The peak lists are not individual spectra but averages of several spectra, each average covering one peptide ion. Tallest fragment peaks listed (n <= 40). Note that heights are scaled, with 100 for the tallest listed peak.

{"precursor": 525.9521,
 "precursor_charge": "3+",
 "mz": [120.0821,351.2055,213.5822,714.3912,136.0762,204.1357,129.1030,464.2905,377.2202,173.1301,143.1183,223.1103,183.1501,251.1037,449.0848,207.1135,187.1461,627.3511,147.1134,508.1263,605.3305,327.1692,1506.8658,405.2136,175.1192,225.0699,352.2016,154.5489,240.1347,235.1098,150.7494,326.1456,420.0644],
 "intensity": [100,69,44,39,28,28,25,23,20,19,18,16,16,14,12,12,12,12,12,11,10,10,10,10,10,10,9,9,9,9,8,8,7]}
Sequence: FSGILSGSLSYIFGK (99%)
Modified residues: none
Backbone bonds with an ion: 9 of 14
Protein's organism: Escherichia coli
Interpreted peaks:
120.0821  imm. F
129.1030  y1-H2O
136.0762  imm. Y
147.1134  y1
204.1357  y2
207.1135  a2
223.1103  internal SY-CO
235.1098  b2
251.1037  internal SY
351.2055  y3
377.2202  a4
405.2136  b4
464.2905  y4
605.3305  b6
627.3511  y5
714.3912  y6

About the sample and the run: Biological source: Escherichia coli. Fragmentation | HCD.